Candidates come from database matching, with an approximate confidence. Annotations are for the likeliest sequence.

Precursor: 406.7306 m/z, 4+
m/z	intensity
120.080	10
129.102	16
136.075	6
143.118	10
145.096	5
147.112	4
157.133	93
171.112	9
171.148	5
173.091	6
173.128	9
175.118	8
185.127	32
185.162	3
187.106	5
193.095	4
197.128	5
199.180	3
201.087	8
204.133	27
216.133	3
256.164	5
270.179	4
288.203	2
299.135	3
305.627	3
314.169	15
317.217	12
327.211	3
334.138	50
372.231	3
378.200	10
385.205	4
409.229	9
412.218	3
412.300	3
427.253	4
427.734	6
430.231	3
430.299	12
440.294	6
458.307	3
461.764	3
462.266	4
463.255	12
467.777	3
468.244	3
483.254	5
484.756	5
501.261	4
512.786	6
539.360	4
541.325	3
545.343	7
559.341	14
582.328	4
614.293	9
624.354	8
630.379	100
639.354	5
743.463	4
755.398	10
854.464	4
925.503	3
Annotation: 175.118 y1+ +R, 409.229 y3+ +PH, 624.354 y5+ +SK, 755.398 y6+ +M, 378.200 y6++, 854.464 y7+ +V, 427.734 y7++, 925.503 y8+ +A, 463.255 y8++, 512.786 y9++ +V, 173.091 b2+ +TA, 430.231 b5+ +SGI, 501.261 b6+ +A, 299.135 b4-H2O+, 412.218 b5-H2O+, 483.254 b6-H2O+, 582.328 b7-H2O+, 145.096 a2+
Leading candidate: TASGIAVVAVMSKPHR, probability 0.99
Modified residues: none
Monoisotopic mass: 1622.8926 Da
Precursor mass error: +0.4 ppm
Bonds covered: 10 of 15
Source protein: Elongator complex protein 3 (elpc-3, Q23651)
Taxon: Caenorhabditis elegans
Residues whose order the peaks leave open: T1-A2, S3-I5, S12-K13, P14-H15

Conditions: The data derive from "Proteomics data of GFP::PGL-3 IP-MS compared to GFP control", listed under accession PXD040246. The specimen is from Caenorhabditis elegans. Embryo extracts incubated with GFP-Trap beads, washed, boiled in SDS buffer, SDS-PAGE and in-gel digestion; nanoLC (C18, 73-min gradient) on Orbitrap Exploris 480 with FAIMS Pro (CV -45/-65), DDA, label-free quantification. Sample conditions: material: embryos; treatment: heat stress (26 °C); extract: GFP-Trap immunoprecipitation. Digest: trypsin. Acquired on Orbitrap Exploris 480 with HCD.